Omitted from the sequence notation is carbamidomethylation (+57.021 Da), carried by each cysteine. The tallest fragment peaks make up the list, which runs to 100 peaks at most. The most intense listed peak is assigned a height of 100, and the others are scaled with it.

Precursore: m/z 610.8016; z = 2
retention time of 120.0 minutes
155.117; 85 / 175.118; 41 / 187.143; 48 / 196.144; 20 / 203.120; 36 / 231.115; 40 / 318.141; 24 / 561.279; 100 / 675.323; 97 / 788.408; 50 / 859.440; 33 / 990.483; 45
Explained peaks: 175.118 y1 | 203.120 a2 | 231.115 b2 | 561.279 y5 | 675.323 y6 | 788.408 y7 | 859.440 y8 | 990.483 y9
Call: VMMAINPSAMR (confidence 99%)
Calculated monoisotopic mass: 1219.5876 Da
Backbone bonds with an ion: 6 of 10
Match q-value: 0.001
Residues whose order the peaks leave open: V1-M2, P7-M10

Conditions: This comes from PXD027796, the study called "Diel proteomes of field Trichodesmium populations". Recorded for this sample: organism: Trichodesmium; material: colonies of mixed morphology; setting: open ocean surface, subtropical Atlantic; extract: SDS protein extract, tryptic digest. Proteolysis was carried out with trypsin. The instrument in this experiment was Q Exactive HF.